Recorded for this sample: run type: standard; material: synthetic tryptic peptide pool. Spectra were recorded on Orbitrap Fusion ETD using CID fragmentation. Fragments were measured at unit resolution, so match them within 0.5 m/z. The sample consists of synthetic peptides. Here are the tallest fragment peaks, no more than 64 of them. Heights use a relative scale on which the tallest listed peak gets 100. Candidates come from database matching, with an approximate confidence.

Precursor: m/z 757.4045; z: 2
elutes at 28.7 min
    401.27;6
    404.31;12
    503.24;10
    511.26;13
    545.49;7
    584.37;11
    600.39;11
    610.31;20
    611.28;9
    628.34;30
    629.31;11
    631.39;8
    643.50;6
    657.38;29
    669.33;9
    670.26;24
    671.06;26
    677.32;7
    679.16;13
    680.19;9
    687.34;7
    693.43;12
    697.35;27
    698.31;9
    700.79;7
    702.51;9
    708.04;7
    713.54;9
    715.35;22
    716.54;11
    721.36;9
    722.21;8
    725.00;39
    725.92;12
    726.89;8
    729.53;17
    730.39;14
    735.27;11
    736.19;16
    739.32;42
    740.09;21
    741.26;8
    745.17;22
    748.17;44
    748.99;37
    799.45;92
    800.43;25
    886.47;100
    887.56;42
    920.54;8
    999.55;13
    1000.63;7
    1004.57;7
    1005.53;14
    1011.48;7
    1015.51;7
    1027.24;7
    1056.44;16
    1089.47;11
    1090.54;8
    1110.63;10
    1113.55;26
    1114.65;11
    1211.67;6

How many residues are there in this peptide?
It has 16 residues.

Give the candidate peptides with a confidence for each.
VTAEGGLSPAQVTGAR - near certain

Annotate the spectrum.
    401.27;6 [b4]
    404.31;12 [y4]
    503.24;10 [y5]
    511.26;13 [?]
    545.49;7 [?]
    584.37;11 [?]
    600.39;11 [a7]
    610.31;20 [b7-18]
    611.28;9 [b7-18 isotope]
    628.34;30 [b7]
    629.31;11 [b7 isotope]
    631.39;8 [y6]
    643.50;6 [?]
    657.38;29 [y14^2]
    669.33;9 [?]
    670.26;24 [?]
    671.06;26 [?]
    677.32;7 [?]
    679.16;13 [?]
    680.19;9 [?]
    687.34;7 [a8]
    693.43;12 [?]
    697.35;27 [b8-18]
    698.31;9 [b8-18 isotope]
    700.79;7 [?]
    702.51;9 [y7]
    708.04;7 [y15^2]
    713.54;9 [?]
    715.35;22 [b8]
    716.54;11 [b8 isotope]
    721.36;9 [?]
    722.21;8 [?]
    725.00;39 [?]
    725.92;12 [?]
    726.89;8 [?]
    729.53;17 [?]
    730.39;14 [?]
    735.27;11 [?]
    736.19;16 [?]
    739.32;42 [?]
    740.09;21 [?]
    741.26;8 [?]
    745.17;22 [?]
    748.17;44 [parent-18^2]
    748.99;37 [?]
    799.45;92 [y8]
    800.43;25 [y8 isotope]
    886.47;100 [y9]
    887.56;42 [y9 isotope]
    920.54;8 [?]
    999.55;13 [y10]
    1000.63;7 [y10 isotope]
    1004.57;7 [?]
    1005.53;14 [?]
    1011.48;7 [b11]
    1015.51;7 [?]
    1027.24;7 [?]
    1056.44;16 [y11]
    1089.47;11 [?]
    1090.54;8 [?]
    1110.63;10 [b12]
    1113.55;26 [y12]
    1114.65;11 [y12 isotope]
    1211.67;6 [b13]

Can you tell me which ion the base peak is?
The peak at m/z 886.47 is y9: the last 9 residues (SPAQVTGAR), charge 1+.

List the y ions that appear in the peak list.
y4, y5, y6, y7, y8, y9, y10, y11, y12, y14 and y15.